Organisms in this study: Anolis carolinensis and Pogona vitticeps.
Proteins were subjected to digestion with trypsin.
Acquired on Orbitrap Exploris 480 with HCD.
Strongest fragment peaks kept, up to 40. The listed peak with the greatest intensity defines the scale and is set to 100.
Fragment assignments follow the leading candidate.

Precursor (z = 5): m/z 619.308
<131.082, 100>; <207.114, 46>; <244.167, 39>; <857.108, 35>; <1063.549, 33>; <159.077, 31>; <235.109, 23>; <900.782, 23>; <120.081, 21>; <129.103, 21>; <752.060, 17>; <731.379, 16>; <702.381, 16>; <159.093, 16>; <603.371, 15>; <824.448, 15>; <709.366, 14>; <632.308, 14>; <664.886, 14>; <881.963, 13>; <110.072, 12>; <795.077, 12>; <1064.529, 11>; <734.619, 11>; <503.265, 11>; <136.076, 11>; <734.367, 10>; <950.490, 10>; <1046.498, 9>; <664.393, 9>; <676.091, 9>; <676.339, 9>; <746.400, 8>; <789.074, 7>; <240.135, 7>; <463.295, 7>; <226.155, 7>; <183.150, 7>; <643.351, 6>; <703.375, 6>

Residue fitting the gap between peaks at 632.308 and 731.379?
The observed gap, 99.071, agrees with the residue mass of valine (V), 99.068.

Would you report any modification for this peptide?
Negative.

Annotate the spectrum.
y2 = 244.167, y4 = 503.265, y5 = 632.308, y6 = 731.379, y15(2+) = 824.448, y16(2+) = 881.963, y17(2+) = 950.490, y19(2+) = 1063.549, y19(3+) = 709.366, y20(3+) = 752.060, y21(3+) = 795.077, y22(3+) = 857.108, y23(3+) = 900.782, b2 = 159.077, y1-18 = 129.103, y2-18 = 226.155, a2 = 131.082, internal SF-28 = 207.114, internal SF = 235.109, imm(H) = 110.072, imm(F) = 120.081, imm(Y) = 136.076, imm(W) = 159.093

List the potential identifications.
* SASFMWEKPEHDGGSRILGYIVEMQPK: 0.99

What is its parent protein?
Titin (A0A803TWP5, Anolis carolinensis), residues 382 to 408 (shared; other genes: 2).

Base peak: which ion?
m/z 131.082, ion a2, the first 2 residues (SA), charge 1+, minus CO.

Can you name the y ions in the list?
y2, y4, y5, y6, y15, y16, y17, y19, y20, y21, y22 and y23.

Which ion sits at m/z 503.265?
The signal at m/z 503.265 is annotated y4: the last 4 residues (MQPK), charge 1+.